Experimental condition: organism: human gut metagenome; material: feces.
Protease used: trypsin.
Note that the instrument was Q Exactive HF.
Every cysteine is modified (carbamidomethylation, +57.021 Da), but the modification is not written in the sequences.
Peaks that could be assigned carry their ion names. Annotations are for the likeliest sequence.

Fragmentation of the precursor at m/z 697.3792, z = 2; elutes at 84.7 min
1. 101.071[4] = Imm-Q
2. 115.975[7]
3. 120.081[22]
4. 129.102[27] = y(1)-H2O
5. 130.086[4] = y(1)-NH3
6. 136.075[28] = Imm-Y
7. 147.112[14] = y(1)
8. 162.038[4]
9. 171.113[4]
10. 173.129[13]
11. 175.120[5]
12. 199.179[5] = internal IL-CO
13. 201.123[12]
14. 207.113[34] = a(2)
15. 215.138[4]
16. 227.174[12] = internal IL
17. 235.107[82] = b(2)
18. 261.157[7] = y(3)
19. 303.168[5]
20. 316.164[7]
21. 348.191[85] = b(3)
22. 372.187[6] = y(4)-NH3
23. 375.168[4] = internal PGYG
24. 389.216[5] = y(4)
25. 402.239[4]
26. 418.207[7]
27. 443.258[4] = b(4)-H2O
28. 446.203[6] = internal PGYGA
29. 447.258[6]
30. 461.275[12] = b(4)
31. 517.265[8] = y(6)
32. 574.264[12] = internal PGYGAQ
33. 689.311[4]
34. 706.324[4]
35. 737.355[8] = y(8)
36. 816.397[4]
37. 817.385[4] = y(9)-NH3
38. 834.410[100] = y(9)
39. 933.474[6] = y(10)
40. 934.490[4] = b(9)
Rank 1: AYILVPGYGAQGGK
Match probability: 85%
Next best: SFILVPGYGAQGGK, probability 5%
Different peptides fit this precursor.
Monoisotopic mass: 1392.7402 Da
Error: +2.7 ppm
Bonds covered: 10 of 13
Neutral mass: 1392.744 Da